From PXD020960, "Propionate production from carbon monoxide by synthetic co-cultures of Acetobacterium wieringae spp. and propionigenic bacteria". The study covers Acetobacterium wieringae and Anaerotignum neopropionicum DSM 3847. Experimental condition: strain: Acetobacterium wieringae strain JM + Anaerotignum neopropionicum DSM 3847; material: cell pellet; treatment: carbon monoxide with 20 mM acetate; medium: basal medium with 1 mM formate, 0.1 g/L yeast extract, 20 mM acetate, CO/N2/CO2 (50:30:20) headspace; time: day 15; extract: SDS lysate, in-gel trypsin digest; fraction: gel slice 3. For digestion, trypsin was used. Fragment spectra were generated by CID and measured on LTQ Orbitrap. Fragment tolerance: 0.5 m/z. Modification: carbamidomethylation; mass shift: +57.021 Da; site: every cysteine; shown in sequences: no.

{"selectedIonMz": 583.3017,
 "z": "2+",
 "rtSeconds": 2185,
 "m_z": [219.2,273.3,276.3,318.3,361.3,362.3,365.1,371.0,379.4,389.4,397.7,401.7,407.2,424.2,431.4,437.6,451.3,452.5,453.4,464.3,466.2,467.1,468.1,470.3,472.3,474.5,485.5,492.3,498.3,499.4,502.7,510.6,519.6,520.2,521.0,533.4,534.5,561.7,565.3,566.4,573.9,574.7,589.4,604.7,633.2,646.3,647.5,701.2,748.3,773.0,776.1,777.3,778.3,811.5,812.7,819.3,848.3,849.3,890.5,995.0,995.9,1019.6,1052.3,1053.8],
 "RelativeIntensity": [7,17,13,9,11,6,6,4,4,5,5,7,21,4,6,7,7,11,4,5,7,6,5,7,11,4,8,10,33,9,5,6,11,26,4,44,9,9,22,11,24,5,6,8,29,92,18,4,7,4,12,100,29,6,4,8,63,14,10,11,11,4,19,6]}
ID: IGFAMIDAAEK
Match confidence: confident
Modified residues: none
Theoretical neutral mass: 1164.5849 Da
Backbone bonds with an ion: 9 of 10
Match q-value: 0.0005
Neutral mass: 1164.589 Da
Order not shown by the fragments: E10-K11
Fragment assignments: 276.3 is y2 +EK, 533.4 is y5 +DAA, 646.3 is y6 +I, 777.3 is y7 +M, 848.3 is y8 +A, 498.3 is y9(2+) +F, 1052.3 is y10 +G, 318.3 is b3 +IGF, 520.2 is b5 +AM, 633.2 is b6 +I, 748.3 is b7 +D, 819.3 is b8 +A, 890.5 is b9 +A, 371.0 is b4-H2O, 361.3 is a4, 534.5 is y5+i, 778.3 is y7+i, 849.3 is y8+i